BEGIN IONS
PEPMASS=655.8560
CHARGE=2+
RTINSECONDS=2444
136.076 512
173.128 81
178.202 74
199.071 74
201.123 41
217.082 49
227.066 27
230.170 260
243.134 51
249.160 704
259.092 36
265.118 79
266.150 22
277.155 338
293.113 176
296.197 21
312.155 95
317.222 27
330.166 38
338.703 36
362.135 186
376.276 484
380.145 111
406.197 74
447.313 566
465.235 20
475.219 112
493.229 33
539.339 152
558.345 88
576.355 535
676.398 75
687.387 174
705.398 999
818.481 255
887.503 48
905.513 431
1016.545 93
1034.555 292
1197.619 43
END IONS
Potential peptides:
1) IYESIEEAK[TMT6plex] - 99%
Mods: a TMT 6/10/11-plex tag on K9 | Explained intensity: 94% | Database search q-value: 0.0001 | Protein: Rho-associated protein kinase 2 (Rock2, P70336) | Location: 721-729 | Protein's organism: Mus musculus | Observed mass: 1309.697 Da | Residues whose order the peaks leave open: none
Fragment assignments:
* 136.076 = immonium Y
* 173.128 = SI-CO internal
* 199.071 = ES-H2O internal
* 201.123 = SI internal
* 217.082 = ES internal
* 230.170 = cleaved tag
* 243.134 = IE internal
* 249.160 = a2
* 259.092 = EE internal
* 265.118 = YE-CO internal
* 277.155 = b2
* 293.113 = YE internal
* 312.155 = ESI-H2O internal
* 330.166 = ESI internal
* 362.135 = YES-H2O internal
* 376.276 = y1
* 380.145 = YES internal
* 406.197 = b3
* 447.313 = y2
* 465.235 = a4
* 475.219 = b4-H2O
* 493.229 = b4
* 558.345 = y3-H2O
* 576.355 = y3
* 687.387 = y4-H2O
* 705.398 = y4
* 818.481 = y5
* 887.503 = y6-H2O
* 905.513 = y6
* 1016.545 = y7-H2O
* 1034.555 = y7
* 1197.619 = y8

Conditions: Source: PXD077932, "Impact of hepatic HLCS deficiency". The sample is from Mus musculus. Sample conditions: run type: fraction series; material: liver; genotype: Hlcs floxed; time: 24 h fasted; tmt mix: eGFP-injected control and iCre-injected Hlcs liver knockout; fraction: 9. Proteins were subjected to digestion with trypsin. Fragmentation was carried out by HCD, with Orbitrap Fusion Lumos as the instrument.